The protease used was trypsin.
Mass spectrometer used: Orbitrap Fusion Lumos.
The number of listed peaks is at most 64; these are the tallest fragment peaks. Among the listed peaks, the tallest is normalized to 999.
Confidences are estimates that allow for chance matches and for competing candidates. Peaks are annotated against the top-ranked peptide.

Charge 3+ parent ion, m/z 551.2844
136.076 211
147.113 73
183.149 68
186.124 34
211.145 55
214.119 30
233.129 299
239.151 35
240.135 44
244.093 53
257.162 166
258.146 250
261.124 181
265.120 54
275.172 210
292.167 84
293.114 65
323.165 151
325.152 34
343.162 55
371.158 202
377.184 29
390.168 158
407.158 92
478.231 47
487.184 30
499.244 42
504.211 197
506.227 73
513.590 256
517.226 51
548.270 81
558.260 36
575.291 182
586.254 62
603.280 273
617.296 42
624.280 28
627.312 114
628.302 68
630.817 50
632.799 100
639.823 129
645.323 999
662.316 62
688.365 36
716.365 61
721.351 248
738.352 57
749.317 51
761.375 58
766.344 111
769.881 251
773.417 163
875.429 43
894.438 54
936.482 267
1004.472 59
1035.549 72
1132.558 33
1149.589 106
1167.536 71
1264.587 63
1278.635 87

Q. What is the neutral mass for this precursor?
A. The m/z less the proton mass (1.00728), all multiplied by 3, is 1650.831 Da.

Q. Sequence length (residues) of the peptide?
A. Peptide length = 14 residues.

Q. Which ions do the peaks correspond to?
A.
y1	147.113
y2	275.172
y5	548.270
y6	645.323
y6 2+	323.165
y7	773.417
y8	936.482
y9	1035.549
y10	1149.589
y11	1278.635
y11 2+	639.823
y12 2+	721.351
y13 2+	769.881
y13 3+	513.590
b2	211.145
b5	617.296
b6	716.365
y2-H2O	257.162
y2-NH3	258.146
y6-H2O	627.312
y6-NH3	628.302
y10-NH3	1132.558
y11-H2O 2+	630.817
y13-NH3 2+	761.375
a2	183.149
a6	688.365
internal NV-CO	186.124
internal NV	214.119
internal PY-CO	233.129
internal EN	244.093
internal PY	261.124
internal YE-CO	265.120
internal YK	292.167
internal YE	293.114
internal ENV-H2O	325.152
internal ENV	343.162
internal PGTD	371.158
internal NVY	377.184
internal PYE	390.168
internal YEN	407.158
internal PYEN	504.211
internal YENV	506.227
internal PYENV	603.280
internal PYENVY	766.344
Y immonium	136.076

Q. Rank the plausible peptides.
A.
1) IPYENVYKPGTDQK - 99%